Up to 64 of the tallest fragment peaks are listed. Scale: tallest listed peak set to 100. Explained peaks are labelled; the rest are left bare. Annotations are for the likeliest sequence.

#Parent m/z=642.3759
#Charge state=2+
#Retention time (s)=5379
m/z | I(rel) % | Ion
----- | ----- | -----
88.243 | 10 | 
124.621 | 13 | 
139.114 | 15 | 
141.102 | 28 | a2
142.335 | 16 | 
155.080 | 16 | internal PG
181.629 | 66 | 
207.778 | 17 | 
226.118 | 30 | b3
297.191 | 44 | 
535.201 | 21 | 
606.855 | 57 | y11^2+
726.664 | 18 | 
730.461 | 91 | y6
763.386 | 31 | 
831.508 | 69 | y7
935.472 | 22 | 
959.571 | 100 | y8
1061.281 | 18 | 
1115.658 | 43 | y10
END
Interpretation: APGVQTPVIVRF
Reliability: 99%
Other possibilities: none close
Modified residues: none | Molecular formula: C60H98N16O15 | Calculated monoisotopic mass: 1282.7398 Da | Mass error: -2.0 ppm | Share of listed intensity explained: 60% | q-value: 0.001 | Peptide ends: one end was not made by the enzyme | Order taken from the database: P7-F12

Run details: The material is from Arabidopsis thaliana. Experimental condition: genotype: DCS1 overexpression (YFP tag); treatment: immunoprecipitation bait DCS1 (YFP tag). The enzyme used for digestion was trypsin. The mass spectrometer used was Orbitrap Fusion, with HCD as the fragmentation method.